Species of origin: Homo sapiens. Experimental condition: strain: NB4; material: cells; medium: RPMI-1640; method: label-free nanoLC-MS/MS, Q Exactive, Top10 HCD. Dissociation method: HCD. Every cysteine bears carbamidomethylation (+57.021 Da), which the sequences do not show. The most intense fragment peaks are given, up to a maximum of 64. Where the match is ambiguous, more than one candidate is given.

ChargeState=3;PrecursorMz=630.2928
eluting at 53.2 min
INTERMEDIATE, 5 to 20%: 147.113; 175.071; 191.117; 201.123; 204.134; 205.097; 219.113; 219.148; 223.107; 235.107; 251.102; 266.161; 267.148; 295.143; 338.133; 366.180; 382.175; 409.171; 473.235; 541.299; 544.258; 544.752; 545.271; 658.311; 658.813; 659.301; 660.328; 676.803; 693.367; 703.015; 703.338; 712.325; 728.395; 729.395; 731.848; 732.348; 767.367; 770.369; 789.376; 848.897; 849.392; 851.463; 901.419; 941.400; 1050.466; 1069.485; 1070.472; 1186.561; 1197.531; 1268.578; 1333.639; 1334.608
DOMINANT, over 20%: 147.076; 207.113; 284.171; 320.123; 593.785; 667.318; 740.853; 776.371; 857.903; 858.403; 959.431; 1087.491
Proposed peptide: SSYAFFVQTCREEHK
Chance of being right: 0.99
Molecular formula: C83H121N23O26S
Annotated peaks: a2+ = 147.076; y1+ = 147.113; b2+ = 175.071; internal AF-CO = 191.117; y3++ = 207.113; internal AF = 219.113; internal SY-CO = 223.107; internal YA = 235.107; internal SY = 251.102; y2-H2O+ = 266.161; y2-NH3+ = 267.148; y2+ = 284.171; internal FF = 295.143; b3-H2O+ = 320.123; b3+ = 338.133; internal AFF = 366.180; internal YAF = 382.175; b4+ = 409.171; y9++ = 593.785; y10-H2O++ = 658.311; y10-H2O++ M+1 = 658.813; y10++ = 667.318; y11-H2O++ = 731.848; y11-H2O++ M+1 = 732.348; y11++ = 740.853; y12-H2O++ = 767.367; y12++ = 776.371; y13-H2O++ = 848.897; y13-NH3++ = 849.392; y13++ = 857.903; y13++ M+1 = 858.403; y14++ = 901.419; y7+ = 959.431; y8-H2O+ = 1069.485; y8-NH3+ = 1070.472; y8+ = 1087.491; y9+ = 1186.561; y10+ = 1333.639